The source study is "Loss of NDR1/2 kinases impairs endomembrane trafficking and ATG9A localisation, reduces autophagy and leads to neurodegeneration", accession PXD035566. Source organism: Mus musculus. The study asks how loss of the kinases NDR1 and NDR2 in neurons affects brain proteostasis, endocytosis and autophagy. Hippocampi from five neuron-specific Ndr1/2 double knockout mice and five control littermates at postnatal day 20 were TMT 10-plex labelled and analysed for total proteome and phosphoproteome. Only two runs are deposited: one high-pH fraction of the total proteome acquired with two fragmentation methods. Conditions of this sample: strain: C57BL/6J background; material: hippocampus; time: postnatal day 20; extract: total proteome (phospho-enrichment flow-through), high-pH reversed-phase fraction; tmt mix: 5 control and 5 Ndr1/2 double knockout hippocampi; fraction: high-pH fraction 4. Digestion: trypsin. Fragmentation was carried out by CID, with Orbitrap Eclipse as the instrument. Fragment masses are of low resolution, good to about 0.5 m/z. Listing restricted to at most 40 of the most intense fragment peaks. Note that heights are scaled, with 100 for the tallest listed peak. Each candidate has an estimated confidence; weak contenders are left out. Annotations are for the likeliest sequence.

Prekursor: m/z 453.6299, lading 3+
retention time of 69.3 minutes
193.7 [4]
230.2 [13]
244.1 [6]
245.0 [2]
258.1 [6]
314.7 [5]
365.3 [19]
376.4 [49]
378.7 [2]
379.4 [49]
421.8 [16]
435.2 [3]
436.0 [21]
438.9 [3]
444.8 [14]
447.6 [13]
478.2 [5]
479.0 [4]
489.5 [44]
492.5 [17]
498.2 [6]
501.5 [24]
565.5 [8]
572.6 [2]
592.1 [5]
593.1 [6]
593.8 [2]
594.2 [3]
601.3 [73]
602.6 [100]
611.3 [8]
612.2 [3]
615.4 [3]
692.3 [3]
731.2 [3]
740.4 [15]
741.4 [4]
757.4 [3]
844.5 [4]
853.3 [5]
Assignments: 193.7 is b1++; 314.7 is b3++; 376.4 is y1; 379.4 is b4++; 436.0 is b5++; 489.5 is y2; 492.5 is b6++; 602.6 is y3; 757.4 is b4
Sequence: (tmt)-RELELLK(tmt)
Assignment confidence: tentative
Runners-up: (tmt)-RELEILK(tmt) [tentative]; (tmt)-REIEILK(tmt) [speculative]
These differ only by I and L, which have the same mass.